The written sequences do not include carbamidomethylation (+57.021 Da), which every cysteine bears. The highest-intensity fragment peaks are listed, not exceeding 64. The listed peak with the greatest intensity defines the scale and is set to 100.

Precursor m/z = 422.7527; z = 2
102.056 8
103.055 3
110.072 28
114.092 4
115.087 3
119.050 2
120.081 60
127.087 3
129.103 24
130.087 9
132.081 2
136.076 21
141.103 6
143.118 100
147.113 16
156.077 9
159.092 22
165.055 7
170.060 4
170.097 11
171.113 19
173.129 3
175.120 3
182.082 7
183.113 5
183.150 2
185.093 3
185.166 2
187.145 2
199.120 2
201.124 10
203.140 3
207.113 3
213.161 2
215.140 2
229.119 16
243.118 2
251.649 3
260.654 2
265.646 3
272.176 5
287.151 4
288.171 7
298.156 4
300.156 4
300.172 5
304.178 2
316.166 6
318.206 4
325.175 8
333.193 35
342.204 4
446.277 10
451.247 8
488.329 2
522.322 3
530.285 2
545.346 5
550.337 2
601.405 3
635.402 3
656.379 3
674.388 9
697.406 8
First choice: GLEVIWK [very strong, 99%]
Molecular formula: C41H65N9O10
Calculated monoisotopic mass: 843.4854 Da
Precursor error: +6.4 ppm
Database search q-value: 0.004
Observed mass: 843.491 Da
Cleavage: one end was not made by the enzyme
Matched peaks:
102.056  E immonium
129.103  y1-H2O
130.087  y1-NH3
143.118  a2
147.113  y1
159.092  W immonium
171.113  b2
185.166  int VI-CO
201.124  int EV-CO
213.161  int VI
229.119  int EV
272.176  int IW-CO
300.156  b3
300.172  int IW
316.166  y2-NH3
333.193  y2
342.204  int LEV
446.277  y3
545.346  y4
656.379  y5-H2O
674.388  y5

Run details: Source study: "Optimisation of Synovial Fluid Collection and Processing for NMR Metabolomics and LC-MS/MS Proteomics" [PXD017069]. The sample analysed here came from Equus caballus. Methodological study optimising the collection and processing of equine synovial fluid for NMR metabolomics and LC-MS/MS proteomics. The proteomics part tests reproducibility of native synovial fluid digestion versus ProteoMiner bead enrichment, on-bead digestion, and the addition of a Lys-C pre-digestion step before trypsin, with replicate digests. Experimental condition: material: synovial fluid; digestion: Lys-C then trypsin. Digest: trypsin. Spectra from Q Exactive.